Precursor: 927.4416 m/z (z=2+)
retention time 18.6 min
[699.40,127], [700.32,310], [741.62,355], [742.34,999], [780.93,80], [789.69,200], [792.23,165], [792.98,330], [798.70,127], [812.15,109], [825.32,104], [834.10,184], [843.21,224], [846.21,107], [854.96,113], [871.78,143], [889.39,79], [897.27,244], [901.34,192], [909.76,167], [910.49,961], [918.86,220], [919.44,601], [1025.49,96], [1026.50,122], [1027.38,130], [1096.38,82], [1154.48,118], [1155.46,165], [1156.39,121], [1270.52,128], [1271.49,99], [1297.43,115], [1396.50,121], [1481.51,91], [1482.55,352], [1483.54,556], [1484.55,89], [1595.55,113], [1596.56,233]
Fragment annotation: {"b7+": 700.32, "y13++": 741.62, "y7-NH3+": 742.34, "y9+": 1025.49, "y10+": 1154.48, "y13+": 1481.51}
What it could be:
#1 LGTTPDDEHEAEVAEIK (uncertain)
Measured neutral mass: 1852.869 Da

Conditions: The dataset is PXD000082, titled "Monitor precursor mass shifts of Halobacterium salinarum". Species listed for the study: Halobacterium salinarum and Homo sapiens. Experimental condition: strain: NRC-1; material: gas vesicle-depleted cell lysate; medium: complex Halobacterium medium with trace metals (CM+). Proteins were cut into peptides with trypsin. The instrument was LTQ Orbitrap, and the fragmentation method was CID. The fragment scans are low resolution (about ±0.5 m/z).